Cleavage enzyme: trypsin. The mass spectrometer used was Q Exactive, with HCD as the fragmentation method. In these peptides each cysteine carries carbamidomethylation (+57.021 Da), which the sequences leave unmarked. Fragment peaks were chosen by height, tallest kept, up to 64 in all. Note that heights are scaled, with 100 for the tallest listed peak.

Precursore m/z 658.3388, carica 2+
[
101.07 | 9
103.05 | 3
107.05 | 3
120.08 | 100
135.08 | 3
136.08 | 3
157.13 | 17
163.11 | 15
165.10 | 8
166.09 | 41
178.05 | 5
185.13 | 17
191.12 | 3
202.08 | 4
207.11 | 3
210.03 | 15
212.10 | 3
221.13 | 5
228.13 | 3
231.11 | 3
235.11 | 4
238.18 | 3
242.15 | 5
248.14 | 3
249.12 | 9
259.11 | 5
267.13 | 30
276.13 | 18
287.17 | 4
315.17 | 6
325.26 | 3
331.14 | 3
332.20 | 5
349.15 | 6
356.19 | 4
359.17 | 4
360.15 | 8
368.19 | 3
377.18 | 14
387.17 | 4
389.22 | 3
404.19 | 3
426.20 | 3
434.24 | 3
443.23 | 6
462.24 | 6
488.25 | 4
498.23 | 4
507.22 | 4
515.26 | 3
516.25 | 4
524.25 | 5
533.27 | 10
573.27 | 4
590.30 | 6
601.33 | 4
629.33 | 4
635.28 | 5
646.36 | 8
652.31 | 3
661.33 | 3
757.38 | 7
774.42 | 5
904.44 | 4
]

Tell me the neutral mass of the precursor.
A neutral mass of 1314.663 Da follows from (m/z − 1.00728) × 2.

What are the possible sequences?
LAFSNLQFQTF
How sure: 0.99

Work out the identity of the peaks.
101.07 imm Q; 120.08 imm F; 157.13 a2; 166.09 y1; 185.13 b2; 202.08 internal SN; 207.11 internal FS-CO; 228.13 internal NL; 235.11 internal FS; 242.15 internal LQ; 248.14 internal QF-CO; 249.12 y2-H2O; 267.13 y2; 276.13 internal QF; 315.17 internal SNL; 331.14 internal FSN-H2O; 332.20 b3; 349.15 internal FSN; 356.19 internal NLQ; 377.18 y3-H2O; 389.22 internal LQF; 404.19 internal QFQ; 462.24 internal FSNL; 515.26 b5-H2O; 516.25 b5-NH3; 524.25 y4-H2O; 533.27 b5; 629.33 b6-NH3; 646.36 b6; 652.31 y5-H2O; 757.38 b7-NH3; 774.42 b7

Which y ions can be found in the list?
y1 and y2.

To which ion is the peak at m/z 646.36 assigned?
m/z 646.36, ion b6, the first 6 residues (LAFSNL), charge 1+.

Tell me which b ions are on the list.
b2, b3, b5, b6 and b7.